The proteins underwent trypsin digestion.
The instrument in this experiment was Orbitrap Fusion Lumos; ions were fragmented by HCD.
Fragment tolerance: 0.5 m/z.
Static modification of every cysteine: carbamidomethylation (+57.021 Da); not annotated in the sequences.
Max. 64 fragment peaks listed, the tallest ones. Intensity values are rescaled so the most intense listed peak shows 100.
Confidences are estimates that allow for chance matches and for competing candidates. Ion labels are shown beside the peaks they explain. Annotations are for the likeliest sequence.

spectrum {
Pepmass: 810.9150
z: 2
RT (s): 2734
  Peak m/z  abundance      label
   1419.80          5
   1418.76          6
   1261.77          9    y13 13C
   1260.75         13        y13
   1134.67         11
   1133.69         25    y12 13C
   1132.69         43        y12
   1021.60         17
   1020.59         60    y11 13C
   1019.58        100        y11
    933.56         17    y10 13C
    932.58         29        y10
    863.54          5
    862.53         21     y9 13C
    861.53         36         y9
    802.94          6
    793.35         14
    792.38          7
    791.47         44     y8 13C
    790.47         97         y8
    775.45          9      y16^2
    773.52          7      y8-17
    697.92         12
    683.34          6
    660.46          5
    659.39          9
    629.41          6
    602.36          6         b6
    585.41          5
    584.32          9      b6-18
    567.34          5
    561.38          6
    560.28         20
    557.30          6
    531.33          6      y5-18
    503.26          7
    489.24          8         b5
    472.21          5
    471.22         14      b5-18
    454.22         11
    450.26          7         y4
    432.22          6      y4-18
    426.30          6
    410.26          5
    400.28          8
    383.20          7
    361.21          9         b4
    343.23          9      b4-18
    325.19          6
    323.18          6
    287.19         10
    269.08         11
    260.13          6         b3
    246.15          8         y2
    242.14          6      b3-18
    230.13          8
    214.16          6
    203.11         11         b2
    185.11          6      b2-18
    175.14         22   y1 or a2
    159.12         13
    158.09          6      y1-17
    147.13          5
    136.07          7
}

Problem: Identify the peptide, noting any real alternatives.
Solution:
#1 AMGTQISAAPGSVGFAR [0.99]

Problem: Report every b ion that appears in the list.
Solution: b2, b3, b4, b5 and b6.

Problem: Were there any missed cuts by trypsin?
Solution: No, none.

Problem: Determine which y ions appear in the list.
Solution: y2, y4, y8, y9, y10, y11, y12, y13 and y16.

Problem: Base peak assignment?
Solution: The m/z 1019.58 peak is y11, meaning the last 11 residues (SAAPGSVGFAR), charge 1+.